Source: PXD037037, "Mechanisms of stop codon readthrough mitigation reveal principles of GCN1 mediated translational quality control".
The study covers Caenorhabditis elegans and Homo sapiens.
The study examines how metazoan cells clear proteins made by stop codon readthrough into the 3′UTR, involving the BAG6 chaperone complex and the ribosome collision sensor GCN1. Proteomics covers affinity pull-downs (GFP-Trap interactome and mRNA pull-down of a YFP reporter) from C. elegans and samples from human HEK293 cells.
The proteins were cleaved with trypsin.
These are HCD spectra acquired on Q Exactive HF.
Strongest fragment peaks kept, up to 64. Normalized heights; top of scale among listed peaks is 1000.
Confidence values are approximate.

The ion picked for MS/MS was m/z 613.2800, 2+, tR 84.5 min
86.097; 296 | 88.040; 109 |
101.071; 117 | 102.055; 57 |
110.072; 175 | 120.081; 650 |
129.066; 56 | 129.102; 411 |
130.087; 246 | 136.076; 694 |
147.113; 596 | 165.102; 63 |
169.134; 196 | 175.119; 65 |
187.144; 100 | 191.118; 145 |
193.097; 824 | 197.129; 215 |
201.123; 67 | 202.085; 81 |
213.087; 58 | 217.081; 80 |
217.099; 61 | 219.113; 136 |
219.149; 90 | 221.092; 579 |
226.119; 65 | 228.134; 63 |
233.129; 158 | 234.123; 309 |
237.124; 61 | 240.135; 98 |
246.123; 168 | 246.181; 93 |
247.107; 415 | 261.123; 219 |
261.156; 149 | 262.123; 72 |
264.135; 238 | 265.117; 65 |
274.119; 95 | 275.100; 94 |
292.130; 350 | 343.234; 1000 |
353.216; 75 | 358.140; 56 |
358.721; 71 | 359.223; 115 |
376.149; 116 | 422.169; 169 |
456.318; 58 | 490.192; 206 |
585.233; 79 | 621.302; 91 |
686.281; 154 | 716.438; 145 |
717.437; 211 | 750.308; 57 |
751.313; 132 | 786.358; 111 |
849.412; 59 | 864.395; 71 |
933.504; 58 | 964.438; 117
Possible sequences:
- NFDDINSSWK (good)
Modified residues: none
Error: +3.5 ppm
Share of listed intensity explained: 24%
Backbone bonds with an ion: 4 of 9
Protein: Alpha-galactosidase (gana-1, Q21801)
Protein's organism: Caenorhabditis elegans
Neutral mass: 1224.545 Da
Interpreted peaks:
86.097; 296 imm. L/I | 88.040; 109 imm. D |
101.071; 117 n/a | 102.055; 57 n/a |
110.072; 175 n/a | 120.081; 650 imm. F |
129.066; 56 n/a | 129.102; 411 y1-H2O |
130.087; 246 y1-NH3 | 136.076; 694 n/a |
147.113; 596 y1 | 165.102; 63 n/a |
169.134; 196 n/a | 175.119; 65 n/a |
187.144; 100 n/a | 191.118; 145 n/a |
193.097; 824 n/a | 197.129; 215 n/a |
201.123; 67 n/a | 202.085; 81 n/a |
213.087; 58 n/a | 217.081; 80 n/a |
217.099; 61 n/a | 219.113; 136 n/a |
219.149; 90 n/a | 221.092; 579 n/a |
226.119; 65 n/a | 228.134; 63 n/a |
233.129; 158 n/a | 234.123; 309 a2 |
237.124; 61 n/a | 240.135; 98 n/a |
246.123; 168 n/a | 246.181; 93 n/a |
247.107; 415 n/a | 261.123; 219 n/a |
261.156; 149 n/a | 262.123; 72 n/a |
264.135; 238 n/a | 265.117; 65 n/a |
274.119; 95 n/a | 275.100; 94 n/a |
292.130; 350 n/a | 343.234; 1000 n/a |
353.216; 75 n/a | 358.140; 56 n/a |
358.721; 71 n/a | 359.223; 115 n/a |
376.149; 116 n/a | 422.169; 169 n/a |
456.318; 58 n/a | 490.192; 206 n/a |
585.233; 79 n/a | 621.302; 91 y5 |
686.281; 154 n/a | 716.438; 145 n/a |
717.437; 211 n/a | 750.308; 57 n/a |
751.313; 132 n/a | 786.358; 111 n/a |
849.412; 59 y7 | 864.395; 71 n/a |
933.504; 58 n/a | 964.438; 117 y8